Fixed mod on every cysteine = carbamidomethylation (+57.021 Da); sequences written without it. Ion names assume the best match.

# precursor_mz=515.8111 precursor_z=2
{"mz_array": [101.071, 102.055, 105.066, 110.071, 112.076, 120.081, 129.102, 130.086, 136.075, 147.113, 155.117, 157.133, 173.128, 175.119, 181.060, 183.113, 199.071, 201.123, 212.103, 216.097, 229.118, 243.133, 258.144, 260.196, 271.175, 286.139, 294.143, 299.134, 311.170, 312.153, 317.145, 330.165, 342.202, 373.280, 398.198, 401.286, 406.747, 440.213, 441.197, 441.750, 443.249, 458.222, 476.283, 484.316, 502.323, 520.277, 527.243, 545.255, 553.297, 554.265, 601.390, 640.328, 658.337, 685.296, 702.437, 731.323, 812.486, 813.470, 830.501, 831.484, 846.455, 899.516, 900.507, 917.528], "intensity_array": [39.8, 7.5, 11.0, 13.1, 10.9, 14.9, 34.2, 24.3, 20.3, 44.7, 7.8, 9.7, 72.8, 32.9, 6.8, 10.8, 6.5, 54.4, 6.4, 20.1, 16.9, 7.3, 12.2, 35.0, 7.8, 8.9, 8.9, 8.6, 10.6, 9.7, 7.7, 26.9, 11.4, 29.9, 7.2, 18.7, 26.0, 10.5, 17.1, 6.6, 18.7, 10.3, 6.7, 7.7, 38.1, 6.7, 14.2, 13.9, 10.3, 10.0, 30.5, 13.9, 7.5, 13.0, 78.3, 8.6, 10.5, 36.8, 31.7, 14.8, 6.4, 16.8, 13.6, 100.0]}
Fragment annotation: Imm-Q at 101.07, Imm-E at 102.06, y1-H2O at 129.10, y1-NH3 at 130.09, y1 at 147.11, a2 at 173.13, b2-H2O at 183.11, b2 at 201.12, internal-SQ at 216.10, internal-VE at 229.12, internal-EI at 243.13, y2 at 260.20, internal-SQT-H2O at 299.13, b3-H2O at 311.17, b3-NH3 at 312.15, internal-SQT at 317.15, internal-TVE at 330.17, internal-VEI at 342.20, y3 at 373.28, y7-H2O 2+ at 406.75, internal-TVEI at 443.25, internal-QTVE at 458.22, y4-H2O at 484.32, y4 at 502.32, y5 at 601.39, b6-H2O at 640.33, b6 at 658.34, y6 at 702.44, y7-H2O at 812.49, y7-NH3 at 813.47, y7 at 830.50, y8-H2O at 899.52, y8-NH3 at 900.51, y8 at 917.53
Sequence: ISQTVEILK [firm]
Precursor mass error: +0.6 ppm | Explained intensity: 73% | Backbone bonds with an ion: 8 of 8 | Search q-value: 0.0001 | Protein's organism: Homo sapiens | Neutral mass: 1029.608 Da | Order not fixed by the main ion series: none

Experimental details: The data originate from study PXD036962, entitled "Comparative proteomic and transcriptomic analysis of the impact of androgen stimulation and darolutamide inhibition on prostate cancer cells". Species: Homo sapiens. Experimental condition: strain: VCaP; material: prostate cancer cell line. Protease used: trypsin. MS2 spectra: HCD, acquired on Q Exactive Plus.